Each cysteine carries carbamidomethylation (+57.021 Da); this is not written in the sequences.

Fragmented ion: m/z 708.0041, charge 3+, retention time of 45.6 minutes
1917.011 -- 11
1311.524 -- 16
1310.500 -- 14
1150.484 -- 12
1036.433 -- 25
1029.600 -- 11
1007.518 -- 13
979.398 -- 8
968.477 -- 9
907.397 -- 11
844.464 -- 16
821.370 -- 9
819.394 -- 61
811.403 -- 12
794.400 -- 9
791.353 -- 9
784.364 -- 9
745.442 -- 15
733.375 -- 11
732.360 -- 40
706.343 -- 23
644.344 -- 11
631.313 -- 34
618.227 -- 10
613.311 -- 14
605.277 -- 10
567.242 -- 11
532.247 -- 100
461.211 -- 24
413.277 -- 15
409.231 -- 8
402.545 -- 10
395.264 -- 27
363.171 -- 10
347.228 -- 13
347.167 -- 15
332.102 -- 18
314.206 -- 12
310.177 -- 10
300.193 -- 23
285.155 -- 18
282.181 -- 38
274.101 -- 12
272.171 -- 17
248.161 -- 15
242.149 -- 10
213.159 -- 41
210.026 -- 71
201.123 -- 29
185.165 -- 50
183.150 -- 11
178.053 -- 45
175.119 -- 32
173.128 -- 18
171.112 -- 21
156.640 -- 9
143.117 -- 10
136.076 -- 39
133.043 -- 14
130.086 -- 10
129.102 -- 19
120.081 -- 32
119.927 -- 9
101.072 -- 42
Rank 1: VLSILSAQCNGCSTVANGDR - 99%
PTMs: only the fixed ones | Explained intensity: 57% | Bonds covered: 13 of 19 | Stretches of unproven order: V1-L2, L5-Q8, G11-C12, G18-D19
Ions assigned: imm. Q = 101.07; imm. C(cam) = 133.04; internal VA-CO = 143.12; internal VA = 171.11; internal LS-CO = 173.13; y1 = 175.12; a2 = 185.17; internal LS = 201.12; b2 = 213.16; b3-H2O = 282.18; internal VAN = 285.16; b3 = 300.19; internal LSI = 314.21; internal CNG = 332.10; y3 = 347.17; b4-H2O = 395.26; b4 = 413.28; y4 = 461.21; y5 = 532.25; y11-NH3++ = 567.24; y6-H2O = 613.31; y6 = 631.31; y7 = 732.36; y8 = 819.39; y10 = 1036.43; y11 = 1150.48; y12 = 1310.50

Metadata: The proteins were cleaved with trypsin. The peptide ions were fragmented by HCD; the mass spectrometer was Q Exactive.